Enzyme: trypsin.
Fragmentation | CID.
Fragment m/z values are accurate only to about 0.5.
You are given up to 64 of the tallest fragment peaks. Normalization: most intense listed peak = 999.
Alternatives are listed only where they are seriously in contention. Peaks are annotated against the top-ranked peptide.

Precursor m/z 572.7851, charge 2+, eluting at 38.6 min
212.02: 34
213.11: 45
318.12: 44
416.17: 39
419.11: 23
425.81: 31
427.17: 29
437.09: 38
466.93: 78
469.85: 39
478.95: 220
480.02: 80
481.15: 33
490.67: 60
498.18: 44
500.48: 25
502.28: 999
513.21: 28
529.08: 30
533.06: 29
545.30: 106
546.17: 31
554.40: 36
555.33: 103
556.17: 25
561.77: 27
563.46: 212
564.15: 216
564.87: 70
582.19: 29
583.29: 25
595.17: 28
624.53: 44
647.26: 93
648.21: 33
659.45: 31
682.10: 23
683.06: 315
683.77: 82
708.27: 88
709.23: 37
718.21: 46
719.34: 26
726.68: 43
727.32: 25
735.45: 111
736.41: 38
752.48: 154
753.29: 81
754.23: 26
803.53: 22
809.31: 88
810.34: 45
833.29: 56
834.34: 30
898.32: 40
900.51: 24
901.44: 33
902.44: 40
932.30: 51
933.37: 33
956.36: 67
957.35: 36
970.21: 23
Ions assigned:
  318.12 b3-H2O
  416.17 y3
  419.11 b4-H2O
  437.09 b4
  478.95 y7 2+
  545.30 y4
  546.17 y4 isotope
  563.46 prec-H2O 2+
  582.19 b5-H2O
  708.27 y5
  709.23 y5 isotope
  809.31 y6
  810.34 y6 isotope
  956.36 y7
  957.35 y7 isotope
Best candidate: STFTYEQLR - 99%
Mods: none
Elemental formula: C51H77N13O17
Intensity explained: 23%
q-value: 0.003
Precursor neutral mass: 1143.556 Da